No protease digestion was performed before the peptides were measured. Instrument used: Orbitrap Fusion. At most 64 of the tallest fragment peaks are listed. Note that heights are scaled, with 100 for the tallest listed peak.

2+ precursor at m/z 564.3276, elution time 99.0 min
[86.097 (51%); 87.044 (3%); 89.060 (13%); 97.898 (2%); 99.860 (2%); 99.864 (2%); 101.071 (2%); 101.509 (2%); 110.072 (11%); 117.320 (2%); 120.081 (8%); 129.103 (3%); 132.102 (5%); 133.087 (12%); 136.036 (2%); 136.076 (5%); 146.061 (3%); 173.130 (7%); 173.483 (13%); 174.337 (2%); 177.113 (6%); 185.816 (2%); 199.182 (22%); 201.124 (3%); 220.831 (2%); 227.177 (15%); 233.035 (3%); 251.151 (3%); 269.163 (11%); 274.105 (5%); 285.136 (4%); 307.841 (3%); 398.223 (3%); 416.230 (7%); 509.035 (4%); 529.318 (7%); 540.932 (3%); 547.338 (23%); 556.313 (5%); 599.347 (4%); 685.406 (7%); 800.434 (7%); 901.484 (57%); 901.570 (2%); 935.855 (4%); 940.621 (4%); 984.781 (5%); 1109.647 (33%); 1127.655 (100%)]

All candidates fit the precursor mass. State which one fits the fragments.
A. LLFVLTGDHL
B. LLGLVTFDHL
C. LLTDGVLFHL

Answer: C

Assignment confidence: 0.99
Peak labels: 132.102: y1 +L, 269.163: y2 +H, 416.230: y3 +F, 529.318: y4 +L, 685.406: y6 +GV, 800.434: y7 +D, 901.484: y8 +T, 227.177: b2 +LL, 599.347: b6, 251.151: y2-H2O, 398.223: y3-H2O, 199.182: a2, 1127.655: precursor, 274.105: int TDG, 285.136: int FH, 86.097: imm L/I, 110.072: imm H, 120.081: imm F